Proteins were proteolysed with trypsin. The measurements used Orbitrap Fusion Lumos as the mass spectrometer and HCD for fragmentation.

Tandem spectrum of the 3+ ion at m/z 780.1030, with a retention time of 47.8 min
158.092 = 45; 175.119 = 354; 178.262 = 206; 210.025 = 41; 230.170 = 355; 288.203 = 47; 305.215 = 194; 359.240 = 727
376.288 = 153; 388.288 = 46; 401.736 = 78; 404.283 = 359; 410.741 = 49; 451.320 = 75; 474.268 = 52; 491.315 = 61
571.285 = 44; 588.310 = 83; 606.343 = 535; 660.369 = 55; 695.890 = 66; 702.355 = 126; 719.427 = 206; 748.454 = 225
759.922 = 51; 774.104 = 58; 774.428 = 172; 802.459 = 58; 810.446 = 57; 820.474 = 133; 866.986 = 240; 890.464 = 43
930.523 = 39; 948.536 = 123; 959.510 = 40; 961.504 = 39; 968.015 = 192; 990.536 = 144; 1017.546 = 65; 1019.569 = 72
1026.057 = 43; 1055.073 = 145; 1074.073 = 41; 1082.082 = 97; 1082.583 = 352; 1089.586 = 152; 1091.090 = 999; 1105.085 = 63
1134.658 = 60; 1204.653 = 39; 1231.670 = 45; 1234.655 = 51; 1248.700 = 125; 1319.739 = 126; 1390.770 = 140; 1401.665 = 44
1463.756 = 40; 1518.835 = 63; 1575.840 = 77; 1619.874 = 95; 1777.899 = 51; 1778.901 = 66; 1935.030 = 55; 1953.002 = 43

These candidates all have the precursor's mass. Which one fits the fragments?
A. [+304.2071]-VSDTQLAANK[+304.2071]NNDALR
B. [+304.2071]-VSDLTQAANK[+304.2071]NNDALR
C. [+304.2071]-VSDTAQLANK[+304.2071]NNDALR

Answer: B
The b and y ions that match come to 24 for A, 29 for B and 21 for C.

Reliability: very strong
Labelled peaks:
175.119	y1
288.203	y2
359.240	y3
474.268	y4
588.310	y5
702.355	y6
1134.658	y7
1248.700	y8
1319.739	y9
660.369	y9(2+)
1390.770	y10
695.890	y10(2+)
1518.835	y11
759.922	y11(2+)
1619.874	y12
810.446	y12(2+)
866.986	y13(2+)
1935.030	y15
968.015	y15(2+)
404.283	b1
491.315	b2
606.343	b3
719.427	b4
820.474	b5
948.536	b6
1019.569	b7
1204.653	b9
990.536	b13(2+)
1026.057	b14(2+)
158.092	y1-NH3
571.285	y5-NH3
1231.670	y8-NH3
959.510	y15-NH3(2+)
802.459	b5-H2O
930.523	b6-H2O
1017.546	b14-NH3(2+)
376.288	a1
774.104	precursor-H2O(3+)
774.428	precursor-NH3(3+)
305.215	tag ion